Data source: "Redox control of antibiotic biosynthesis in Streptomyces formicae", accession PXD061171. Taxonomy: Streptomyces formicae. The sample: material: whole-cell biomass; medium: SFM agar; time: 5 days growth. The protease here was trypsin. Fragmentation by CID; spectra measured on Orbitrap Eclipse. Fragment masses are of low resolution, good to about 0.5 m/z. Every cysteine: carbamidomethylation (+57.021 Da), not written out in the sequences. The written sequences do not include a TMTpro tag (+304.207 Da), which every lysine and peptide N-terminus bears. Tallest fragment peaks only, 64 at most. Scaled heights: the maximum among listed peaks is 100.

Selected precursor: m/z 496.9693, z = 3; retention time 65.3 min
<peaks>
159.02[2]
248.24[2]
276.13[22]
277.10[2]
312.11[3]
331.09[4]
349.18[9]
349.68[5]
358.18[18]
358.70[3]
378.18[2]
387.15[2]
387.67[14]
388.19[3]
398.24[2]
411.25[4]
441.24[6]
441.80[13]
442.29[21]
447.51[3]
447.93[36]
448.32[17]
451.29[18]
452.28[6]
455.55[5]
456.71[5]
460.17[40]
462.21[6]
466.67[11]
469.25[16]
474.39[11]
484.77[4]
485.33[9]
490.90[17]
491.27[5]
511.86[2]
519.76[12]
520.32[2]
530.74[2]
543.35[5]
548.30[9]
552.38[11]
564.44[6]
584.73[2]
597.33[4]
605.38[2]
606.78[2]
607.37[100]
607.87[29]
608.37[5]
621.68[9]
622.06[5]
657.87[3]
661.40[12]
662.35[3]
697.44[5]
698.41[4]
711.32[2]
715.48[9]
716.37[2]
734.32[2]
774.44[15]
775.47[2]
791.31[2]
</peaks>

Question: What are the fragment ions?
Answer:
ion	m/z
y1	451.29
y2	552.38
y3	715.48
y3++	358.18
b2	548.30
b3	661.40
b4	774.44
b4++	387.67
b5++	469.25
b6++	519.76
y3-H2O	697.44
b5-H2O++	460.17
y1 isotope	452.28
b3 isotope	662.35
y3 isotope	716.37
b4 isotope	775.47

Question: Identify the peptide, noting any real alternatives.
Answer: {"ENLIYTK": "99%"}